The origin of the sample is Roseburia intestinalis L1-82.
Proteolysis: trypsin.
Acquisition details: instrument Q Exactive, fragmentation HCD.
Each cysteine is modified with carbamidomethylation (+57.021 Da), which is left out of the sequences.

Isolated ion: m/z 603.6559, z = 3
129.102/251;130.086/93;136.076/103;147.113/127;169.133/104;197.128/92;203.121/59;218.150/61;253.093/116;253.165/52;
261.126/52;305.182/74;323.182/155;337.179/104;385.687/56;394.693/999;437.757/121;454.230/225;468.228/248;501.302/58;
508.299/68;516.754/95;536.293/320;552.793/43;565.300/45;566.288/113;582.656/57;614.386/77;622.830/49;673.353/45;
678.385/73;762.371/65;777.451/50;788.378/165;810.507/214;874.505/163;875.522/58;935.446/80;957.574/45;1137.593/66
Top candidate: LREHHDFPVIM(ox)LSAK
Confidence in the match: high
Modified residues: oxidation on M11
Molecular formula: C81H129N23O22S
Calculated monoisotopic mass: 1807.9403 Da
Mass error: +3.1 ppm
Matched intensity: 84%
Bond coverage: 10 of 14
Source protein: Stage 0 sporulation protein A homolog (phoP_1, C7G8Z4)
Position in protein: 69-83
Neutral mass: 1807.946 Da
Labelled peaks:
- b6^2+, 394.693
- b4, 536.293
- y1-H2O, 129.102
- b7^2+, 468.228
- y8-CH4SO, 810.507
- b6, 788.378
- y8, 874.505
- y1, 147.113
- y8^2+, 437.757
- int. HD, 253.093
- b9^2+, 566.288
- b5^2+, 337.179
- int. PV-CO, 169.133
- b8^2+, 516.754
- y1-NH3, 130.086
- int. PV, 197.128
- b7, 935.446
- y6-CH4SO, 614.386
- y3, 305.182
- y6, 678.385
- a4, 508.299
- y2, 218.150
- y5-CH4SO, 501.302
- b6-H2O^2+, 385.687
- b2-NH3, 253.165
- int. IM(ox), 261.126
- y7, 777.451
- b10^2+, 622.830
- y9-CH4SO, 957.574
- y5, 565.300
- b5, 673.353